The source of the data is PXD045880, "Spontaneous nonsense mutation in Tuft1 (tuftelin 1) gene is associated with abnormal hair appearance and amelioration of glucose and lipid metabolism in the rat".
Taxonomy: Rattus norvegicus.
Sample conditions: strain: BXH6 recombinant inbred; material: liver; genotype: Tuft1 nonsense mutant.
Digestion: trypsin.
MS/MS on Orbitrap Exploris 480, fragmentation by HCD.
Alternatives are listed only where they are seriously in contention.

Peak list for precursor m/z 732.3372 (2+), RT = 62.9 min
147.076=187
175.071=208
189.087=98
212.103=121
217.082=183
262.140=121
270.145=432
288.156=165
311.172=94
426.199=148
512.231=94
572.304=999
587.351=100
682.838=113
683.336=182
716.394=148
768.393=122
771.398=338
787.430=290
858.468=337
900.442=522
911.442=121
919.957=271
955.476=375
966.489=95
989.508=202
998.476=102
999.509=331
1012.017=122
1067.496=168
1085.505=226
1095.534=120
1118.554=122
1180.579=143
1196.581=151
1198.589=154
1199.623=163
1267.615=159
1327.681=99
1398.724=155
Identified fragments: {"587.351": "y5", "716.394": "y6", "787.430": "y7", "858.468": "y8", "989.508": "y9", "1118.554": "y10", "217.082": "b2", "189.087": "a2"}
Matches:
1) SEEEMAAEAEVLR (99%)
Modified residues: none; Monoisotopic mass: 1462.6610 Da; Precursor mass error: -0.8 ppm; Explained intensity: 18%; Bonds covered: 7 of 12; Source protein: Bis(5'-adenosyl)-triphosphatase (Fhit, Q9JIX3); Residues: 133-145; Precursor neutral mass: 1462.660 Da